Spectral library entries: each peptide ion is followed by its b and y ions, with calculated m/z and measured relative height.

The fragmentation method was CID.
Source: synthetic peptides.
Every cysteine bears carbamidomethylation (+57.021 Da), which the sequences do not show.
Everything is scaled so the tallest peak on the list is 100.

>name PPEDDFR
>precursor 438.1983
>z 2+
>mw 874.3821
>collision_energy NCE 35
175.119(2) "y1"
322.187(100) "y2"
324.155(2) "b3"
389.672(22) "y6 2+"
552.241(2) "y4"
554.209(85) "b5"
681.284(3) "y5"
778.337(12) "y6"

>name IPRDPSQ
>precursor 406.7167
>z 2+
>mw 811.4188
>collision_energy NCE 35
147.076(21) "y1"
211.144(3) "b2"
234.108(2) "y2"
331.161(12) "y3"
333.682(3) "b6 2+"
350.175(100) "y6 2+"
367.245(2) "b3"
446.188(1) "y4"
482.272(16) "b4"
579.325(3) "b5"
602.289(12) "y5"
666.357(37) "b6"
699.342(46) "y6"

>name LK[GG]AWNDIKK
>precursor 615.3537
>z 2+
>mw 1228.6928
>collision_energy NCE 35
275.208(6) "y2"
356.229(18) "b2"
388.292(17) "y3"
427.266(13) "b3"
503.319(5) "y4"
542.301(3) "b8 2+"
558.812(54) "y8 2+"
727.389(3) "b5"
803.441(27) "y6"
842.416(26) "b6"
874.478(100) "y7"
955.500(23) "b7"
1083.595(10) "b8"

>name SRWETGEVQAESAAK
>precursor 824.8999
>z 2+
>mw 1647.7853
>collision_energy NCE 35
244.140(4) "b2"
289.187(7) "y3"
376.219(38) "y4"
430.220(4) "b3"
473.225(7) "b8 2+"
495.249(1) "y10 2+"
505.262(14) "y5"
537.254(9) "b9 2+"
559.262(38) "b4"
572.773(15) "b10 2+"
576.299(24) "y6"
637.294(6) "b11 2+"
660.310(13) "b5"
680.810(8) "b12 2+"
703.333(1) "y13 2+"
704.357(18) "y7"
716.329(4) "b13 2+"
717.331(10) "b6"
751.847(7) "b14 2+"
781.384(8) "y14 2+"
803.426(65) "y8"
846.374(64) "b7"
932.468(5) "y9"
945.442(52) "b8"
989.490(19) "y10"
1073.501(68) "b9"
1090.537(47) "y11"
1144.538(45) "b10"
1219.580(11) "y12"
1273.581(100) "b11"
1360.613(20) "b12"
1405.659(19) "y13"
1431.650(48) "b13"
1502.687(70) "b14"

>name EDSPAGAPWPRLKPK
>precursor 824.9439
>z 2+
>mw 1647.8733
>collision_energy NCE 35
244.166(5) "y2"
245.077(2) "b2"
372.261(4) "y3"
429.162(4) "b4"
462.793(5) "y7 2+"
485.345(4) "y4"
500.199(4) "b5"
511.319(5) "y8 2+"
546.837(5) "y9 2+"
557.220(12) "b6"
575.348(7) "y10 2+"
582.775(7) "b11 2+"
610.867(14) "y11 2+"
628.257(12) "b7"
639.317(9) "b12 2+"
641.446(7) "y5"
659.393(30) "y12 2+"
703.365(100) "b13 2+"
725.310(11) "b8"
738.498(14) "y6"
751.891(26) "b14 2+"
760.423(63) "y14 2+"
911.389(12) "b9"
924.578(7) "y7"
1008.442(4) "b10"
1021.631(39) "y8"
1092.668(12) "y9"
1149.689(7) "y10"
1164.543(5) "b11"
1220.726(7) "y11"
1277.627(5) "b12"
1317.779(4) "y12"
1404.811(4) "y13"
1405.722(26) "b13"
1502.775(5) "b14"
1519.838(2) "y14"